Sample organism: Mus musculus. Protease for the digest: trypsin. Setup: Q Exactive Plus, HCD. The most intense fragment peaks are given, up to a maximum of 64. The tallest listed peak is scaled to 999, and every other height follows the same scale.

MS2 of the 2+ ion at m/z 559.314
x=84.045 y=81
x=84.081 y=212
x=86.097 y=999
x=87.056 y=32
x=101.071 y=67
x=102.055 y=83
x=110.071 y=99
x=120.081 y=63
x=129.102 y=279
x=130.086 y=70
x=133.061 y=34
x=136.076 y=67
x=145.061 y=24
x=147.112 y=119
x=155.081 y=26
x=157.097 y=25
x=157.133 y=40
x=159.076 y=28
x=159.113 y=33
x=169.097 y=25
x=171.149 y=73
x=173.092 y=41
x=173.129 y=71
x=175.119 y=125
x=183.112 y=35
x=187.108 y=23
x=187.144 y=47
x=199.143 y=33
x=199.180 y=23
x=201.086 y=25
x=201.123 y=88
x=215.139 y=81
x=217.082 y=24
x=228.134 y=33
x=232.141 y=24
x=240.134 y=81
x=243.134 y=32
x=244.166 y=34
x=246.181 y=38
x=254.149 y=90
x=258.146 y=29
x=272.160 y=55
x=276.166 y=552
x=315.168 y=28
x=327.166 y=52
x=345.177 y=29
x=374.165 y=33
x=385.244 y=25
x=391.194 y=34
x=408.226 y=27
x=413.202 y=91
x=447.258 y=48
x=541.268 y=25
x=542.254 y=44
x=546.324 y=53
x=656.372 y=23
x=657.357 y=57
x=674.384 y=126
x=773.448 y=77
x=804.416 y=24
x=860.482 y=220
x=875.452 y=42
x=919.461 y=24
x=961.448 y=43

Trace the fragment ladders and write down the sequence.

The uncharged mass of the precursor at m/z 559.314 (2+) is 1116.613 Da.

y series, reading in from the C-terminus, initial value water plus a proton (19.018):
y1 147.112: +128.094 = K
y2 246.181: +99.069 = V
y4 447.258: +201.077 = a mass that would fit N + S
y5 546.324: +99.066 = V
y6 674.384: +128.060 = Q
y7 773.448: +99.064 = V
y8 860.482: +87.034 = S
Difference between MH+ and the last y ion: 257.14 = a mass that would fit E + K, or R + T

b ladder, starting at 1.007 for a proton, read from the N-terminus:
b2 145.061: +144.054 = a mass that would fit G + S
b3 258.146: +113.085 = L/I
b4 345.177: +87.031 = S

What the steps support is (144.054 Da)LSVQV(201.077 Da)VK; they leave the rest open. L = Leu or Ile.

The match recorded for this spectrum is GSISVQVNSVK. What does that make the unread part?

GS accounts for the 144.054 gap (calc. 144.053).
NS accounts for the 201.077 gap (calc. 201.075).
Total: 1116.614 Da calculated, 1116.613 Da from the precursor.

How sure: 99%
Labelled peaks: y1 at 147.112 | y2 at 246.181 | y4 at 447.258 | y5 at 546.324 | y6 at 674.384 | y7 at 773.448 | y8 at 860.482 | b2 at 145.061 | b3 at 258.146 | b4 at 345.177 | y1-H2O at 129.102 | y1-NH3 at 130.086 | y6-H2O at 656.372 | y6-NH3 at 657.357 | b3-H2O at 240.134 | b4-H2O at 327.166 | internal SVQ at 315.168 | Imm-Q-NH3 at 84.045 | Imm-K-NH3 at 84.081 | Imm-L/I at 86.097 | Imm-N at 87.056 | Imm-Q at 101.071